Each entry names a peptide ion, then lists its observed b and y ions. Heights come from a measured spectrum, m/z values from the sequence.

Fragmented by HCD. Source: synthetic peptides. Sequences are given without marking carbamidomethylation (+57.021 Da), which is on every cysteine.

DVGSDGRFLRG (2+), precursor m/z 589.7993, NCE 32
215.103 9 b2
272.124 4 b3
324.701 2 y5²⁺
345.224 2 y3
353.211 100 y6²⁺
410.725 18 y7²⁺
454.241 3 y8²⁺
474.233 2 b9²⁺
482.752 7 y9²⁺
492.293 5 y4
532.286 77 y10²⁺
552.283 5 b10²⁺
820.442 1 y7
947.458 23 b9

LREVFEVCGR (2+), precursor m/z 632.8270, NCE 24
175.119 19 y1
232.140 13 y2
270.192 41 b2
392.171 13 y3
491.239 100 y4
620.282 19 y5
767.350 61 y6
774.414 93 b6
866.419 39 y7
873.483 48 b7
995.461 97 y8
1033.514 16 b8

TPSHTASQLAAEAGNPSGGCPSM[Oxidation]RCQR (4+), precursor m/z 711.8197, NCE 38
175.119 40 y1
199.108 10 b2
212.103 13 b4²⁺
298.145 8 b6²⁺
405.691 36 b8²⁺
423.199 21 b4
462.233 49 b9²⁺
470.201 9 y12³⁺
497.751 29 b10²⁺
524.246 17 b5
533.270 13 b11²⁺
595.283 20 b6
612.755 16 y10²⁺
656.271 30 y11²⁺
682.315 19 b7
704.798 91 y12²⁺
761.819 11 y13²⁺
774.344 12 y22³⁺
790.330 50 y14²⁺
810.374 100 b8
825.848 36 y15²⁺
890.370 20 y16²⁺
923.458 36 b9
925.888 17 y17²⁺
994.495 23 b10
1065.532 17 b11

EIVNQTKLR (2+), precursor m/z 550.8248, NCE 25
175.119 22 y1
243.134 65 b2
288.203 17 y2
323.206 2 y5²⁺
342.202 11 b3
380.227 28 y6²⁺
416.298 12 y3
429.761 100 y7²⁺
456.245 5 b4
486.303 25 y8²⁺
517.346 26 y4
584.304 4 b5
645.404 23 y5
759.447 85 y6
858.516 75 y7
926.531 8 b8

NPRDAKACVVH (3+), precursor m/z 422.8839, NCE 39
156.077 100 y1
212.103 2 b2
242.119 1 b4²⁺
255.145 25 y2
257.626 1 y4²⁺
341.685 1 b6²⁺
354.214 5 y3
357.192 2 y6²⁺
368.204 12 b3
377.204 5 b7²⁺
392.710 1 y7²⁺
450.224 2 y8²⁺
457.219 1 b8²⁺
483.231 25 b4
514.244 7 y4
554.268 11 b5
576.801 1 y10²⁺
585.281 9 y5
682.363 6 b6
713.376 1 y6
753.400 2 b7

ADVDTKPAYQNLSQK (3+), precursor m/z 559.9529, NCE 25
147.113 2 y1
187.071 27 b2
275.171 1 y2
286.140 6 b3
295.169 1 y5²⁺
359.198 1 y6²⁺
362.203 7 y3
401.167 3 b4
440.730 2 y7²⁺
475.287 3 y4
502.214 2 b5
524.775 10 y9²⁺
545.264 1 b10²⁺
588.822 10 y10²⁺
589.330 15 y5
602.286 1 b11²⁺
639.346 40 y11²⁺
658.828 1 b12²⁺
696.859 100 y12²⁺
702.344 1 b13²⁺
717.389 6 y6
727.362 1 b7
746.394 81 y13²⁺
798.399 2 b8
803.907 24 y14²⁺
880.452 2 y7
951.489 1 y8
961.463 2 b9
1048.542 30 y9
1089.521 1 b10
1203.564 1 b11
1277.685 1 y11

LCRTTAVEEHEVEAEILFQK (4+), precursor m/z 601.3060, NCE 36
147.113 82 y1
268.166 11 y4²⁺
275.171 14 y2
422.240 42 y3
535.324 35 y4
599.288 58 b10²⁺
663.809 100 b11²⁺
703.356 15 b6
713.343 55 b12²⁺
777.865 43 b13²⁺
813.383 33 b14²⁺
931.467 14 b8
1060.509 41 b9

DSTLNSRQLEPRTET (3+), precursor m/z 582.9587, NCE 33
120.066 4 y1
203.066 10 b2
302.158 3 y5²⁺
304.114 4 b3
417.198 1 b4
451.720 1 b8²⁺
487.251 1 y8²⁺
506.257 1 y4
508.262 1 b9²⁺
565.302 4 y9²⁺
603.310 63 y5
608.818 23 y10²⁺
665.839 100 y11²⁺
722.381 76 y12²⁺
732.352 8 y6
772.905 61 y13²⁺
774.374 2 b7
814.405 2 b14²⁺
816.421 3 y14²⁺
845.436 4 y7
902.433 3 b8
973.495 3 y8
1015.517 1 b9

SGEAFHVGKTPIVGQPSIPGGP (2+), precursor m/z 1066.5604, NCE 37
116.071 22 y1
145.061 1 b2
173.092 42 y2
230.114 23 y3
274.103 5 b3
327.166 100 y4
345.140 7 b4
440.250 4 y5
492.209 3 b5
556.280 2 b11²⁺
624.335 2 y7
629.268 31 b6
662.356 1 b13²⁺
690.867 1 b14²⁺
728.336 29 b7
754.896 2 b15²⁺
785.358 9 b8
913.453 6 b9
1014.500 7 b10
1224.637 3 b12
1323.706 3 b13
1380.727 1 b14
1508.786 3 b15

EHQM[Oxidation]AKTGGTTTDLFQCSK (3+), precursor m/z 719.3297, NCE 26
147.113 8 y1
234.145 12 y2
267.109 93 b2
391.697 3 y6²⁺
394.175 34 y3
395.167 23 b3
421.695 3 b7²⁺
450.206 2 b8²⁺
499.734 7 y8²⁺
522.234 33 y4
529.240 13 b10²⁺
542.203 8 b4
550.258 10 y9²⁺
579.764 24 b11²⁺
613.240 14 b5
630.288 18 b12²⁺
669.302 80 y5
687.801 39 b13²⁺
708.327 33 y13²⁺
741.335 8 b6
744.343 31 b14²⁺
772.375 17 y14²⁺
782.387 50 y6
807.893 19 y15²⁺
817.878 16 b15²⁺
881.411 43 y16²⁺
881.907 45 b16²⁺
897.413 61 y7
899.404 7 b8
945.440 100 y17²⁺
961.922 4 b17²⁺
998.461 64 y8
1099.509 31 y9
1200.557 4 y10
1257.578 3 y11
1314.599 10 y12

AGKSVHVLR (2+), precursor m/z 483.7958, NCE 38
129.066 3 b2
175.119 73 y1
257.161 6 b3
262.669 14 y4²⁺
288.203 16 y2
312.203 2 y5²⁺
344.193 11 b4
355.719 5 y6²⁺
387.271 20 y3
419.767 7 y7²⁺
443.261 4 b5
448.277 11 y8²⁺
524.330 59 y4
580.320 4 b6
623.399 39 y5
710.431 100 y6
838.526 5 y7
895.547 4 y8